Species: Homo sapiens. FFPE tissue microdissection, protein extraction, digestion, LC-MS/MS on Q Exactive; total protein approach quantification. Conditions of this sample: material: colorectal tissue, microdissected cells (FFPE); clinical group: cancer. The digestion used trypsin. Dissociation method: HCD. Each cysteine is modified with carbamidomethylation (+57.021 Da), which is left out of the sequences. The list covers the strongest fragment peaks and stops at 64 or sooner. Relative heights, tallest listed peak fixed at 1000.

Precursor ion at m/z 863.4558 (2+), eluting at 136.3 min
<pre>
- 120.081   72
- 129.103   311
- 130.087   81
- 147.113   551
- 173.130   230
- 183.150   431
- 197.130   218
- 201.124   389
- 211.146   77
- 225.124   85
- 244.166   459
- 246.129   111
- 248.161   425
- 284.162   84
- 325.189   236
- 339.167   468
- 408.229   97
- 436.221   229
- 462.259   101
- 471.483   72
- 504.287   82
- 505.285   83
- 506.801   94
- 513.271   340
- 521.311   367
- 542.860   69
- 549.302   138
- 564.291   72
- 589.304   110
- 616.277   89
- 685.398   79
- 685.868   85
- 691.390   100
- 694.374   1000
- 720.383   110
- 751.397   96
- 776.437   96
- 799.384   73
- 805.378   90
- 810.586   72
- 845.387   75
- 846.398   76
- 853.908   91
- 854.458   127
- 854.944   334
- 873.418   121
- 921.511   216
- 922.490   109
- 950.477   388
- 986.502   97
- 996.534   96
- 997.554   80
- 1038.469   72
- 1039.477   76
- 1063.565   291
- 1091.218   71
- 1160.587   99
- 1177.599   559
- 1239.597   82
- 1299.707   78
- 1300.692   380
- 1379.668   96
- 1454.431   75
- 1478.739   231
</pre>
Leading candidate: [Gln->pyro-Glu]-QLNPINLTERGCVTK (confidence 99%)
Molecular formula: C73H124N22O24S
Calculated monoisotopic mass: 1724.8880 Da
Precursor mass error: +5.3 ppm
Share of listed intensity explained: 67%
Bonds covered: 11 of 14
From protein: RNA 3'-terminal phosphate cyclase (RTCA, O00442)
Species: Homo sapiens
Neutral mass: 1724.897 Da
Order not shown by the fragments: Q1-L2, T8-E9, G11-C12
Interpreted peaks:
- y1-H2O, 129.10
- y1-NH3, 130.09
- y1, 147.11
- internal-VT-CO, 173.13
- internal-PI-CO, 183.15
- a2, 197.13
- internal-VT, 201.12
- internal-PI, 211.15
- b2, 225.12
- y2, 248.16
- internal-LNP, 325.19
- b3, 339.17
- b4, 436.22
- a5, 521.31
- b5, 549.30
- y5, 564.29
- y10(2+), 589.30
- y12-NH3(2+), 685.87
- y12(2+), 694.37
- y6, 720.38
- y13(2+), 751.40
- b7, 776.44
- parent-H2O(2+), 854.46
- parent-NH3(2+), 854.94
- y8, 950.48
- y9, 1063.57
- y10-NH3, 1160.59
- y10, 1177.60
- b12, 1379.67
- b13, 1478.74